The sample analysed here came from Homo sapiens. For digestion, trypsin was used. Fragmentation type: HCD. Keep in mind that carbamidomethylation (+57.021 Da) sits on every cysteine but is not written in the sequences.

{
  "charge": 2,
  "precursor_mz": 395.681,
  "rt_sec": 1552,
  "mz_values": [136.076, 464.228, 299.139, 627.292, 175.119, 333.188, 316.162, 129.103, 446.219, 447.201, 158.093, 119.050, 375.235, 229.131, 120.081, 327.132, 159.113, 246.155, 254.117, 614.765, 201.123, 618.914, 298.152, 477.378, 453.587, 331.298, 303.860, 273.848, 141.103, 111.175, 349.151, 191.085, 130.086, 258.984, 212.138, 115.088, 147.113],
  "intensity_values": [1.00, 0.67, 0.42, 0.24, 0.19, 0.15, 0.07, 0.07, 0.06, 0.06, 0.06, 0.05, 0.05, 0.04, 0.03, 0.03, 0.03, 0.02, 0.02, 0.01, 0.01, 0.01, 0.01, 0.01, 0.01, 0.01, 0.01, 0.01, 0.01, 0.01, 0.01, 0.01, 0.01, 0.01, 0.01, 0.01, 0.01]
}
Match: YYMSAR
Match probability: 99%
Elemental formula: C35H51N9O10S
Matched intensity: 86%
Bond coverage: 5 of 5
Species: Homo sapiens
Fragment annotation: {"y1": 175.119, "y2": 246.155, "y3": 333.188, "y4": 464.228, "y5": 627.292, "b2": 327.132, "y1-NH3": 158.093, "y2-NH3": 229.131, "y3-NH3": 316.162, "y4-H2O": 446.219, "y4-NH3": 447.201, "a2": 299.139, "Y immonium": 136.076}